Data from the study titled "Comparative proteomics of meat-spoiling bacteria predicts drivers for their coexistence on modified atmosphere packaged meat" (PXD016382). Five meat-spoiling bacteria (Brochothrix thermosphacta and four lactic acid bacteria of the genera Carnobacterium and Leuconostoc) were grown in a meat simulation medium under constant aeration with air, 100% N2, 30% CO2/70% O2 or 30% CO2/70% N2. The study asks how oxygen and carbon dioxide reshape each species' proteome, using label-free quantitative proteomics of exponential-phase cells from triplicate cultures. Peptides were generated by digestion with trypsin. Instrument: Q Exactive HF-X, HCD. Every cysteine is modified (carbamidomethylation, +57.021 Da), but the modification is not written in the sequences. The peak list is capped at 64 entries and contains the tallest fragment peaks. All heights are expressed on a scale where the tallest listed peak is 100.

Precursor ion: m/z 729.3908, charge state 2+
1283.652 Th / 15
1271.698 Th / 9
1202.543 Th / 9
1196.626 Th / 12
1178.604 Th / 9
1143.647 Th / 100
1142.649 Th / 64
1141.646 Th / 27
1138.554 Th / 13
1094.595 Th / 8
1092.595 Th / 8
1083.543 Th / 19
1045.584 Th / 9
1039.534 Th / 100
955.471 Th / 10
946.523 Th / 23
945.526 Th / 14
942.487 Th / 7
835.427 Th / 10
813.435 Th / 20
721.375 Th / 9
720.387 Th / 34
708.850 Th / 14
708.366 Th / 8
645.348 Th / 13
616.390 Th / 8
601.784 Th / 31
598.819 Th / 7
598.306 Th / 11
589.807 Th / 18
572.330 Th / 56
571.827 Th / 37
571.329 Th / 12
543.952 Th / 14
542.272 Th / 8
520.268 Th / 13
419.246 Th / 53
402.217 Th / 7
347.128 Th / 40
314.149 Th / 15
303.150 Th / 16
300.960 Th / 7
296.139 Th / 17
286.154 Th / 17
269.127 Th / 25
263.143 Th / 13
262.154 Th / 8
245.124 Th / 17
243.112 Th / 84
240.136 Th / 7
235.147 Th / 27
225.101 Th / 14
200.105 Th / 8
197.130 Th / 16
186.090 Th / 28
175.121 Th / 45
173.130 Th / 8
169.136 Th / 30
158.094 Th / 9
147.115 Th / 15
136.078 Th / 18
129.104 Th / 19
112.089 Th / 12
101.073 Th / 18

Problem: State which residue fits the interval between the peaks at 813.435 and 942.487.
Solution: That is a gap of 129.052, so it matches glutamate (E) (residue mass 129.043).

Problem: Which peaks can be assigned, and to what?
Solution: y(8) (1039.534), b(3) (419.246), y(1) (175.121), precursor-H2O^2 (720.387), a(2) (235.147), y(6) (813.435), b(8) (1083.543), immonium Q (101.073), b(9)-H2O^2 (589.807), immonium Y (136.078), y(2)-NH3 (245.124), b(10) (1283.652), y(8)^2 (520.268), b(5) (645.348), b(2) (263.143), b(9) (1196.626), immonium R-NH3 (112.089), b(7) (955.471), y(1)-NH3 (158.094), b(9)-H2O (1178.604), y(2) (262.154), b(8)^2 (542.272), b(9)^2 (598.819), b(3)-NH3 (402.217), y(7) (942.487)

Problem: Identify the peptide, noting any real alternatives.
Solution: VYRPEFYQISR (99%)

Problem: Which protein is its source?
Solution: Cd(2+)-exporting ATPase (cadA, A0AAW8RFE8, Carnobacterium divergens), residues 416 to 426 (other genes whose proteins hold it: 1).